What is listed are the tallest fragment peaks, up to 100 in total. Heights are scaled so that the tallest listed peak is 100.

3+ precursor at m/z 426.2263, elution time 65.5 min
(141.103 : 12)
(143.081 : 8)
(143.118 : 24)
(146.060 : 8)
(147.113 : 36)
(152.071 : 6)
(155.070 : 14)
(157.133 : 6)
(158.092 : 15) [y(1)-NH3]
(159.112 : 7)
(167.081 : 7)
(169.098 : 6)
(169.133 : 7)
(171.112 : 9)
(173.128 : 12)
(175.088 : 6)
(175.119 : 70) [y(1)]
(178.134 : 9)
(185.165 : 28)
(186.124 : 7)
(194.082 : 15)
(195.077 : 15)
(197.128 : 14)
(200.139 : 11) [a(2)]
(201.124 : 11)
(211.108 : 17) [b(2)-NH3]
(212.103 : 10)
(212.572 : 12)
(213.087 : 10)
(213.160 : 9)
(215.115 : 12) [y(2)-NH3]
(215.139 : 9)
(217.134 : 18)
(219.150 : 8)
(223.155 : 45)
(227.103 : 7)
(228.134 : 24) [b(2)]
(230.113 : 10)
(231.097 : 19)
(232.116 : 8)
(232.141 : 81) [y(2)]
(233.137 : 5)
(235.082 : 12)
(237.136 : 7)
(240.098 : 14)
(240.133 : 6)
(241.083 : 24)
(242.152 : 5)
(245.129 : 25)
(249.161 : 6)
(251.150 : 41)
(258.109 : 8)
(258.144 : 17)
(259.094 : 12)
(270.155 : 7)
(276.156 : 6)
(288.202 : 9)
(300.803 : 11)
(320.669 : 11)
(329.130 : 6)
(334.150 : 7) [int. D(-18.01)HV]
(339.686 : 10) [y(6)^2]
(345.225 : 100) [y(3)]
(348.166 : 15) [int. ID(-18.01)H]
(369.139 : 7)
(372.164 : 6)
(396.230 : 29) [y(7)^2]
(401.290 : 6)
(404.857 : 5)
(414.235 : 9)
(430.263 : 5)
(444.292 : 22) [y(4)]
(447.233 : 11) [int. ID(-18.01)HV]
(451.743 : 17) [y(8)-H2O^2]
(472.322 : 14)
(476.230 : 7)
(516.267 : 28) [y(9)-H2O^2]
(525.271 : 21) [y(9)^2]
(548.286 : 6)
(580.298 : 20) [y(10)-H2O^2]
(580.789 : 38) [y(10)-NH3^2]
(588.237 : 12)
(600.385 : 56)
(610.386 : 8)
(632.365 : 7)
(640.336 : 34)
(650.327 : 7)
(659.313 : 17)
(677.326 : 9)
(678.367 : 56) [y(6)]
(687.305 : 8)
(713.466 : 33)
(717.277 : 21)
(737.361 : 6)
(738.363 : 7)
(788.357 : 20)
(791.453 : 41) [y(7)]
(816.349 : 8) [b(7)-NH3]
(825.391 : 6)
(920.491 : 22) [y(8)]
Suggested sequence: VQEEID(-18.01)HVIGR 0.90
Elemental formula: C55H89N17O18; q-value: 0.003; Residues the ladder does not order: V1-Q2, D6-H7

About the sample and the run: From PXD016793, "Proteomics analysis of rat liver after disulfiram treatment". The sample material stems from Rattus norvegicus. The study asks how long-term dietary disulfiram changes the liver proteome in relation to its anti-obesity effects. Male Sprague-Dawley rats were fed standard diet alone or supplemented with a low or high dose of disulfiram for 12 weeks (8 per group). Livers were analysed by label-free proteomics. Sample conditions: strain: Sprague-Dawley; material: liver; treatment: none (standard diet alone); dose: 0 mg/kg body weight; medium: standard diet; time: 12 weeks. Peptides were produced with trypsin as the protease. Instrument: Q Exactive (fragmentation by HCD).